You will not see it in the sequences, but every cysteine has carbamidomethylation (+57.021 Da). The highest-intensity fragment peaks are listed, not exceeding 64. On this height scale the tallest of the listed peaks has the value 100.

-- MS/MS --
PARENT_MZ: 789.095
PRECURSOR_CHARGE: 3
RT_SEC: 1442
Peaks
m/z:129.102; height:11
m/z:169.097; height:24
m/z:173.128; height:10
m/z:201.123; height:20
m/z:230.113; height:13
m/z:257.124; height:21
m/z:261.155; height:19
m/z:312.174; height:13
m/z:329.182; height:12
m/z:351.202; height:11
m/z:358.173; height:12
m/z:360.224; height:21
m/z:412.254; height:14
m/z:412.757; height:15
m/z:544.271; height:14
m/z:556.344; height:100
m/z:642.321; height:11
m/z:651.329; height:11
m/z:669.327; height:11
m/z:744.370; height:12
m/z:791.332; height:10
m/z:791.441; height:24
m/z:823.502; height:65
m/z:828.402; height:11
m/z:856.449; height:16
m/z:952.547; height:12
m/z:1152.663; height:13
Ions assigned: 129.102 y1-H2O, 169.097 internal PA, 173.128 a2, 201.123 b2, 230.113 internal TQ, 257.124 internal QQ, 261.155 y2, 329.182 b3, 358.173 internal TQQ, 360.224 y3, 412.254 y8²⁺, 544.271 b5, 556.344 y5, 823.502 y8, 856.449 b8, 952.547 y9, 1152.663 y11
Proposed sequence: VTQQSAQLTQQSLEPAVPVVNK (0.90)
Modified residues: none | Theoretical neutral mass: 2364.2649 Da | Bond coverage: 10 of 21

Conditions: Digest: trypsin. Mass spectrometer: Orbitrap Astral.